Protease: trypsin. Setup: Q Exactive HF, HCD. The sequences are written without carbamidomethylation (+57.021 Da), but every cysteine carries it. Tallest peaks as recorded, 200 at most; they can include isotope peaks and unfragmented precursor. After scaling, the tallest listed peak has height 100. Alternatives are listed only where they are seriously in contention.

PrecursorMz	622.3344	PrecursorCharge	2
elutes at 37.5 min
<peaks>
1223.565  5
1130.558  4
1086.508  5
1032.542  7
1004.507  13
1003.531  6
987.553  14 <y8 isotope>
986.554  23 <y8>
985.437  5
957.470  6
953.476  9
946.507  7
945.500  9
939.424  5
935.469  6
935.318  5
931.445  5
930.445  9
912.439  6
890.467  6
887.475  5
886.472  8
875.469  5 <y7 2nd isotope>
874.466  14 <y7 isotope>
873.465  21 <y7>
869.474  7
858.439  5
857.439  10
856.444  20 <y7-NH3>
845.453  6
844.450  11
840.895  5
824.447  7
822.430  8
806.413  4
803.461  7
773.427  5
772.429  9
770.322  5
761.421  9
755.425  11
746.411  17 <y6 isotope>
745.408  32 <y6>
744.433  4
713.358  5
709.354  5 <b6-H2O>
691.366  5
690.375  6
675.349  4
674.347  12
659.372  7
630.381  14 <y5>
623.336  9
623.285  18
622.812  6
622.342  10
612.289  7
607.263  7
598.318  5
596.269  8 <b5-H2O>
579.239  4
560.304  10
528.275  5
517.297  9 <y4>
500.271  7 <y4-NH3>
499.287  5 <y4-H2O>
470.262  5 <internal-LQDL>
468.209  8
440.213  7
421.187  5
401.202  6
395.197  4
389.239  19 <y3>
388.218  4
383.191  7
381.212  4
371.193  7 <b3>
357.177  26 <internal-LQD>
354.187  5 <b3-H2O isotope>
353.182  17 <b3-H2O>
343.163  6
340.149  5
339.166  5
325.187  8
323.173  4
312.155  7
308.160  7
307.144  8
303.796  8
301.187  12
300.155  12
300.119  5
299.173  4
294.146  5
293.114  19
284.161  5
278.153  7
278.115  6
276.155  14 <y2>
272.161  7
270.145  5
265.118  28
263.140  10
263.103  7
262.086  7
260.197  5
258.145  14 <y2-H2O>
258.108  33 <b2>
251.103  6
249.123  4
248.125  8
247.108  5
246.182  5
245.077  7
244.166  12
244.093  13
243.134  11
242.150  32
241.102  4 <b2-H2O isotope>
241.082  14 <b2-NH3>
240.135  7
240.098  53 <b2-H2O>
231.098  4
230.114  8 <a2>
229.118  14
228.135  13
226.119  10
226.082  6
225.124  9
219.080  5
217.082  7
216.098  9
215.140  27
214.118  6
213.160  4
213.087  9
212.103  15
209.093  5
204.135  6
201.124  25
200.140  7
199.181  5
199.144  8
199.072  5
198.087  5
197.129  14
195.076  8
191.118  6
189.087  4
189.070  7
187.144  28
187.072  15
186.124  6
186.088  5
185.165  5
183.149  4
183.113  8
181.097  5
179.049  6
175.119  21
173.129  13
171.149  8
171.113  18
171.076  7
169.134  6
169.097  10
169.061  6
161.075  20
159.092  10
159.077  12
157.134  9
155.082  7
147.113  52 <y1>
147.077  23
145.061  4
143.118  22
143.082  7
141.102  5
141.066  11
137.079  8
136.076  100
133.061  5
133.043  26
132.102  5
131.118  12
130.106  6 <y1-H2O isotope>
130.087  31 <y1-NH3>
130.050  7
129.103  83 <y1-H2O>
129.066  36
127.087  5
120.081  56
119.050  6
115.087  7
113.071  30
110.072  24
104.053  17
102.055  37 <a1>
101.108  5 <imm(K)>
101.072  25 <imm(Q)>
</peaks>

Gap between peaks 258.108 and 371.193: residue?
The gap equals 113.085 and corresponds to leucine or isoleucine (L/I), which has a residue mass of 113.084.

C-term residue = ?
Lysine (K)

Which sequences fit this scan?
EQLQDLQLEK (99%)

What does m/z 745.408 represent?
m/z 745.408 is y6: the last 6 residues (DLQLEK), charge 1+.

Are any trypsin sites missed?
No missed cleavages.